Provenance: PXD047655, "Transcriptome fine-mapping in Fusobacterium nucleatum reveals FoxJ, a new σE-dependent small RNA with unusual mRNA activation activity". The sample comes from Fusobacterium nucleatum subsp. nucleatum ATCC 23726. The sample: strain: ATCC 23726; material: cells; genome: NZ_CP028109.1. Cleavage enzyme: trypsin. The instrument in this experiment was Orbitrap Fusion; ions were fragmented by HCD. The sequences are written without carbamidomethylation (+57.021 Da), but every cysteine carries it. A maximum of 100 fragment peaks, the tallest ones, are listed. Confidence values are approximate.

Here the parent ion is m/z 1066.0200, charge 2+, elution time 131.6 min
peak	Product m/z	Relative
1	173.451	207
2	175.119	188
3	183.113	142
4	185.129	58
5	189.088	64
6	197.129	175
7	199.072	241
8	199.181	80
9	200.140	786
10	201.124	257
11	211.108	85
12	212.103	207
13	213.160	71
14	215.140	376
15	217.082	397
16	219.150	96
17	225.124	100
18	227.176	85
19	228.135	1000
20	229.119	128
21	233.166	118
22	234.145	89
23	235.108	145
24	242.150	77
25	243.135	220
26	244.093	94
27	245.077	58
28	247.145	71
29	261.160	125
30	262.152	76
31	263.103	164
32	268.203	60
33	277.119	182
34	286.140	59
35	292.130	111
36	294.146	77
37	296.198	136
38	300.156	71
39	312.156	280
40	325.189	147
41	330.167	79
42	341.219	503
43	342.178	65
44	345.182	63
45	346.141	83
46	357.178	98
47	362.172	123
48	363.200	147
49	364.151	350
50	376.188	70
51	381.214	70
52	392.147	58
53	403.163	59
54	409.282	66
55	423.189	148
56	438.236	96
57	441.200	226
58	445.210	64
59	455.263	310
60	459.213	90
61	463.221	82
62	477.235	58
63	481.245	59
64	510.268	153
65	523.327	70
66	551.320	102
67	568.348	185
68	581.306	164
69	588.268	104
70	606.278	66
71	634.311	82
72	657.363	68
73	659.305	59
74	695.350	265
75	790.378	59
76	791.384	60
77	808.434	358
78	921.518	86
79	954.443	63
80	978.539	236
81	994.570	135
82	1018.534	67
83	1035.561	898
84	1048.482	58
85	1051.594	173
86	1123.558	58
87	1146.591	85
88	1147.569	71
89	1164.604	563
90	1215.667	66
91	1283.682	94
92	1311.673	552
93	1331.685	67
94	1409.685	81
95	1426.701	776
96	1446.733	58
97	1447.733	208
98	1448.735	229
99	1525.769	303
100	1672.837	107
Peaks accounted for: 175.119 y1, 183.113 int(IS-H2O), 189.088 int(TS), 199.072 int(SE-H2O), 199.181 int(IL-CO), 200.140 int(LN-CO), 201.124 int(IS), 215.140 a2, 217.082 int(SE), 219.150 int(FV-CO), 225.124 b2-H2O, 227.176 int(IL), 228.135 int(LN), 235.108 int(DF-CO), 243.135 b2, 244.093 int(EGG), 247.145 int(FV), 262.152 y2, 263.103 int(DF), 277.119 int(EF), 312.156 b3-H2O, 330.167 b3, 341.219 int(ILN), 346.141 int(SEF-H2O), 357.178 int(EGGI), 362.172 int(FVD), 363.200 y3, 364.151 int(SEF), 376.188 int(EFV), 392.147 int(DFE), 441.200 b4-H2O, 459.213 b4, 463.221 int(SEFV), 477.235 int(ISEF), 510.268 y4, 581.306 y5, 588.268 b5-H2O, 606.278 b5, 695.350 y6, 808.434 y7, 921.518 y8, 978.539 y9, 1018.534 y10-NH3, 1035.561 y10, 1146.591 y11-H2O, 1147.569 y11-NH3, 1164.604 y11, 1311.673 y12, 1409.685 y13-NH3, 1426.701 y13, 1525.769 y14, 1672.837 y15
Matches:
#1 EISEFVDFEGGILNAFTSR [99%]
Modified residues: none
Formula: C96H143N23O32
Monoisotopic mass: 2130.0269 Da
Share of listed intensity explained: 71%
Bonds covered: 17 of 18
Species: Fusobacterium nucleatum
Residues whose order the peaks leave open: E1-I2